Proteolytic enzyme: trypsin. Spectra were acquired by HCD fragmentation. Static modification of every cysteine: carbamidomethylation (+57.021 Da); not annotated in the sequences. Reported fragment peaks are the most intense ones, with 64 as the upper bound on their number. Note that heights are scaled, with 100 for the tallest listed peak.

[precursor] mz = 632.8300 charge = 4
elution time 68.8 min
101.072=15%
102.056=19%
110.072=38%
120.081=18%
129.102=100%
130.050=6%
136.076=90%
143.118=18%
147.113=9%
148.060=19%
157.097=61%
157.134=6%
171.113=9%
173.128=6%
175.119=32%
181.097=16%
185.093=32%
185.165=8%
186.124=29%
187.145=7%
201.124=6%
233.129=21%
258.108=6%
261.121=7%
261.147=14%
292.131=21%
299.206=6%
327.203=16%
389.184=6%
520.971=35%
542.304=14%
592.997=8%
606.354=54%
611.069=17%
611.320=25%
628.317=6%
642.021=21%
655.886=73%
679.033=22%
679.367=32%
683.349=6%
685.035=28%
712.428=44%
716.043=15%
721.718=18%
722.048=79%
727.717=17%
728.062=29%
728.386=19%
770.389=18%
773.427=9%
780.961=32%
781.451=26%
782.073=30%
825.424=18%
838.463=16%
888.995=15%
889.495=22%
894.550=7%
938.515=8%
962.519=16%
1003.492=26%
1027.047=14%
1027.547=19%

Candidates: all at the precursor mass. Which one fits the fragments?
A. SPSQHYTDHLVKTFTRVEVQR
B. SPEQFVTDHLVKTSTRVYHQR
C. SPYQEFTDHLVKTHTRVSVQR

C.

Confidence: very high, 99%
Peak annotations: 101.072 is Q immonium; 102.056 is E immonium; 110.072 is H immonium; 120.081 is F immonium; 136.076 is Y immonium; 157.097 is a2+; 175.119 is y1+; 185.093 is b2+; 233.129 is int PY-CO; 258.108 is int QE; 261.121 is int PY; 292.131 is int YQ; 389.184 is int PYQ; 520.971 is y13+++; 542.304 is y9++; 592.997 is y15+++; 606.354 is y10++; 611.069 is y20++++; 611.320 is y20++++ 13C; 628.317 is parent-H2O++++; 642.021 is y16+++; 655.886 is y11++; 685.035 is y17+++; 712.428 is y12++; 727.717 is y18+++; 780.961 is y13++; 782.073 is y19+++; 838.463 is y14++; 888.995 is y15++; 889.495 is y15++ 13C; 962.519 is y16++; 1027.047 is y17++; 1027.547 is y17++ 13C